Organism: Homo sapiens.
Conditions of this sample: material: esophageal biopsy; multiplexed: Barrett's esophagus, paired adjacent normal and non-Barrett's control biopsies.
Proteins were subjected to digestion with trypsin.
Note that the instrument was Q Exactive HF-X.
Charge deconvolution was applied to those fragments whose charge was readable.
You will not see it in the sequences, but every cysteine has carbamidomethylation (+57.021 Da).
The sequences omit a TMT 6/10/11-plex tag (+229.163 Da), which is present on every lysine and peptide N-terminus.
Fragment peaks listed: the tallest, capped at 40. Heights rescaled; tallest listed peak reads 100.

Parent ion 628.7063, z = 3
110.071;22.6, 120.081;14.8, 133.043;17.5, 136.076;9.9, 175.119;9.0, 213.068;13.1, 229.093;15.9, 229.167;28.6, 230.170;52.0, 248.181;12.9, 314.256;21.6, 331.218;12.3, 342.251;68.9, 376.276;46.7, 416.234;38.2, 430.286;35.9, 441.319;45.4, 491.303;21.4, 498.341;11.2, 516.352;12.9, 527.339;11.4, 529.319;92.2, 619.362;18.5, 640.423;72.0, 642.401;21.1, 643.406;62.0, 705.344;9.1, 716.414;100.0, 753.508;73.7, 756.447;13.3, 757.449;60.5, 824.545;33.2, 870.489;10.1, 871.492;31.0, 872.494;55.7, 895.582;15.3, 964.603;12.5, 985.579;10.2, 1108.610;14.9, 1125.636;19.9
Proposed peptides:
1. TVPLLAACLPQDK: near certain, 99%
Mods: only the fixed ones | Monoisotopic mass: 1883.0956 Da | Precursor mass error: +0.8 ppm | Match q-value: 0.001 | From protein: tRNA-uridine aminocarboxypropyltransferase 2 (DTWD2, Q8NBA8) | Position in protein: 110-122 | Taxon: Homo sapiens | Observed mass: 1883.097 Da | Order not shown by the fragments: C8-L9
Peak identities:
- 133.043: imm. C(cam)
- 230.170: intact tag
- 331.218: b1
- 376.276: y1
- 430.286: b2
- 491.303: y2
- 527.339: b3
- 619.362: y3
- 640.423: b4
- 716.414: y4
- 753.508: b5
- 824.545: b6
- 895.582: b7